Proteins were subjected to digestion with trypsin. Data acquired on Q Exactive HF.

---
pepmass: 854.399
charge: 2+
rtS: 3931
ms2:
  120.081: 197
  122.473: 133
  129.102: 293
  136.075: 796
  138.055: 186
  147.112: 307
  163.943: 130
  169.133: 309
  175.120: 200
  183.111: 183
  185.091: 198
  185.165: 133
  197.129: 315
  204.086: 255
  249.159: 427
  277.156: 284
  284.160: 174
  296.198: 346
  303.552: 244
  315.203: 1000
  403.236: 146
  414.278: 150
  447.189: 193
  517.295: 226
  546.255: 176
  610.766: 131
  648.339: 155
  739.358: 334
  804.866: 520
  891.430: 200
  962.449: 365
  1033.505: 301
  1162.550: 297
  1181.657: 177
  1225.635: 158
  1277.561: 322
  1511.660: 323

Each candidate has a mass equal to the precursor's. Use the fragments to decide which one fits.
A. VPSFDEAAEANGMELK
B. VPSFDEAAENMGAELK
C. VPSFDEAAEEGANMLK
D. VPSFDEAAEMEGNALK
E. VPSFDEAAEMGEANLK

(B)
In terms of matched b and y ions, the counts are 11 for A, 13 for B, 11 for C, 11 for D and 11 for E.

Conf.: 99%
Fragment assignments: y1 (147.112), y5 (517.295), y6 (648.339), y8 (891.430), y9 (962.449), y10 (1033.505), y11 (1162.550), y12 (1277.561), y14 (1511.660), y15++ (804.866), b2 (197.129), b3 (284.160), b5 (546.255), y1-H2O (129.102), a2 (169.133), internal-PS (185.091), internal-PSFD (447.189), F immonium (120.081)